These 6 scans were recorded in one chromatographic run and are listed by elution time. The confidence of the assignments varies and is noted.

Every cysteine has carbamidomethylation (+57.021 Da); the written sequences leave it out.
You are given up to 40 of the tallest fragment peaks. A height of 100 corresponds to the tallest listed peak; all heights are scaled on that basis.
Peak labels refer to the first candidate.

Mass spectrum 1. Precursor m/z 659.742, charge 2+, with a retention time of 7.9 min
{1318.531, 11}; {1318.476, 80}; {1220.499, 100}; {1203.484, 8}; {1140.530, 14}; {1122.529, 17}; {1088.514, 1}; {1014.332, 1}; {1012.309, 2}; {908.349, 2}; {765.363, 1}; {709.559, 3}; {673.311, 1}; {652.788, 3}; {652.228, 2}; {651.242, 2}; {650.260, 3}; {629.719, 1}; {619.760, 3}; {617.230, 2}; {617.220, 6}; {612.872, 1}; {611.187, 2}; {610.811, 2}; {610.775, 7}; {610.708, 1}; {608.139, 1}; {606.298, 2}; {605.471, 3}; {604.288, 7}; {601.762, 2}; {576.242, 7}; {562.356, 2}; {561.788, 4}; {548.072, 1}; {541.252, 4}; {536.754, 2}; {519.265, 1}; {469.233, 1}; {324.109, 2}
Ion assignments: y5 604.288, y7 +HS(ph) 908.349, y9^2 +RS 576.242, b2 +S(ph)R 324.109, y6-H3PO4 673.311, b5-H3PO4 617.220, b8-H2O 1012.309, precursor 1318.476
Peptide: S(ph)RSHS(ph)PMSNR
Reliability: probable

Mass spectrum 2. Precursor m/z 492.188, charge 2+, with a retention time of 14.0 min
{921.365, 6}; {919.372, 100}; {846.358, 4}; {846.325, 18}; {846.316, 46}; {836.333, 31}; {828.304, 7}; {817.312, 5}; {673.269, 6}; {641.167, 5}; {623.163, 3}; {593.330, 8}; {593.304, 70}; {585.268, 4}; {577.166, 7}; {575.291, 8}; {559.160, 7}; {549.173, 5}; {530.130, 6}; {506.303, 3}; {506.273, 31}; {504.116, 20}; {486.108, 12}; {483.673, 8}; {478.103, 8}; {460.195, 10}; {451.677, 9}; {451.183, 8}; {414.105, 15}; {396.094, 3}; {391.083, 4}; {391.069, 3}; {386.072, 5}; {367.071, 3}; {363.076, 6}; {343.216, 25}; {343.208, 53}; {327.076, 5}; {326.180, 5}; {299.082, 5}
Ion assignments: y3 +PAR 343.208, y4 +Y 506.273, y5 +S 593.304, y6 +Y(ph) 836.333, b2 +M(ox)Y(ph) 391.069, b3 +S 478.103, b4 +Y 641.167, y3-NH3 326.180, y5-H2O 575.291, b2-CH4SO 327.076, b3-CH4SO 414.105, b4-CH4SO 577.166, b4-H2O 623.163, a2 363.076, precursor-NH3^2 483.673
Peptide: M(ox)Y(ph)SYPAR
Reliability: confident

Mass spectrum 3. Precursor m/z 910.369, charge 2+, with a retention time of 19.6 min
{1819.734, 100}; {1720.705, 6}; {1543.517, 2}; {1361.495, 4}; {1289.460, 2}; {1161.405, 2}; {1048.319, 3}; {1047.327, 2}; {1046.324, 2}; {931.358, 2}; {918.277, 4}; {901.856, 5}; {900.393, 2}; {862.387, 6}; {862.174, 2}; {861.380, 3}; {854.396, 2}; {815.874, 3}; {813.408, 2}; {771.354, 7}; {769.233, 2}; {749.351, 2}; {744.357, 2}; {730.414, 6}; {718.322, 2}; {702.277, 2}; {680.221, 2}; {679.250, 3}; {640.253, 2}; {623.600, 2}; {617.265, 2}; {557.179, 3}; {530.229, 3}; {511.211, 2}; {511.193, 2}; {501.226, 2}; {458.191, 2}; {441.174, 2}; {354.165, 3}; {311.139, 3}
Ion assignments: y7 730.414, b5 530.229, b6-NH3 680.221, precursor-H3PO4^2 861.380, precursor-NH3^2 901.856, precursor 1819.734
Peptide: KCSPGS(ph)PT(ph)DPNATLSK
Reliability: unlikely
Competing matches: KCS(ph)PGSPT(ph)DPNATLSK - unlikely
The site of the modification is ambiguous.

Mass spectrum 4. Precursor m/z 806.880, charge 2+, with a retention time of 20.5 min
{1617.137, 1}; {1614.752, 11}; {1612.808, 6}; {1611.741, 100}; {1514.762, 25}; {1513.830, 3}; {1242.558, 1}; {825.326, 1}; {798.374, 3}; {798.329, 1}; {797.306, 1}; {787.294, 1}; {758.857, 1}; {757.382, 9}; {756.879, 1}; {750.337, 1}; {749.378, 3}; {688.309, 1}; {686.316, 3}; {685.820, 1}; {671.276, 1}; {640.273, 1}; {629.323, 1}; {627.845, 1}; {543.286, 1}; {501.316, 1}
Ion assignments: y5 671.276, y10 1242.558, y11^2 +Q 685.820, y12^2 +E 750.337, y6-H3PO4 688.309, precursor-NH3^2 798.374
Peptide: LEQIQSKDS(ph)LDEK
Reliability: likely
Competing matches: LEQIQS(ph)KDSLDEK - unlikely
The site of the modification is ambiguous.

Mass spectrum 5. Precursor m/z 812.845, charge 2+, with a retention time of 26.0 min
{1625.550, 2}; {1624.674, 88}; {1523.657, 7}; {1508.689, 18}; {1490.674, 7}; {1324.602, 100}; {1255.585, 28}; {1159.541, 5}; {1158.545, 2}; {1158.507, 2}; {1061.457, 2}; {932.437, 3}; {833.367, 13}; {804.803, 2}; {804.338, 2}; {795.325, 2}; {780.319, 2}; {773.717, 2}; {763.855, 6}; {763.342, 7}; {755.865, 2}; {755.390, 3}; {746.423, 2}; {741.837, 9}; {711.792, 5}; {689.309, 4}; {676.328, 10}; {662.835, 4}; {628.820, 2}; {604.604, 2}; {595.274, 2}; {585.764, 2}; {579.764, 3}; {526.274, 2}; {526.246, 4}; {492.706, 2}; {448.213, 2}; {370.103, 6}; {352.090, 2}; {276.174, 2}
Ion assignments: y4 526.246, y5 +Y 689.309, y7 +SG 833.367, y8 +V 932.437, y10 +PE 1158.545, y10^2 579.764, y11 +P 1255.585, y12^2 +S(ph) 711.792, y13 +T 1523.657, b3 +TTS(ph) 370.103, y12-H3PO4 1324.602, b3-H2O 352.090, b6-H3PO4 595.274, precursor-H3PO4^2 763.855, precursor-NH3^2 804.338, precursor 1624.674
Peptide: TTS(ph)PPEVSGYSYEK
Reliability: probable

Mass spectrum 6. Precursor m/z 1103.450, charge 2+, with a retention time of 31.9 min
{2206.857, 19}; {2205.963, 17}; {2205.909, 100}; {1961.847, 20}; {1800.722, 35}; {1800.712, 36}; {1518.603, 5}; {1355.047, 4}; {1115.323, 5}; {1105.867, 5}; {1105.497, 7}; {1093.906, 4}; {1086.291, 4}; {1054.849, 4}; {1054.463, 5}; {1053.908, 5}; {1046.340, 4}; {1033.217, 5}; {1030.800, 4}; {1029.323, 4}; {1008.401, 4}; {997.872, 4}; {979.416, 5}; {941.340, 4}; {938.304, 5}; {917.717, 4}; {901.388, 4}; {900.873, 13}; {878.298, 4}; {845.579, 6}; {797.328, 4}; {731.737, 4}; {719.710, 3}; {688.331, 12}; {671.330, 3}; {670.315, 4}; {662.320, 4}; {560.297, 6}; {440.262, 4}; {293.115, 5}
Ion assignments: y6 662.320, y13 1518.603, y16 +PGQ 1800.722, y16^2 900.873, b2 +EY 293.115, b6 688.331, b6-H2O 670.315, precursor-H3PO4^2 1054.463
Peptide: EYIPGQPPLS(ph)QSS(ph)DSSPTR
Reliability: unlikely
Competing matches: EYIPGQPPLS(ph)QS(ph)SDSSPTR - unlikely; EYIPGQPPLSQS(ph)S(ph)DSSPTR - unlikely; EYIPGQPPLS(ph)QSSDSS(ph)PTR - unlikely
The site of the modification is ambiguous.

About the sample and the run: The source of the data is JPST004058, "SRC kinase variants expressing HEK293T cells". Organism: Homo sapiens. Proteins were proteolysed with trypsin.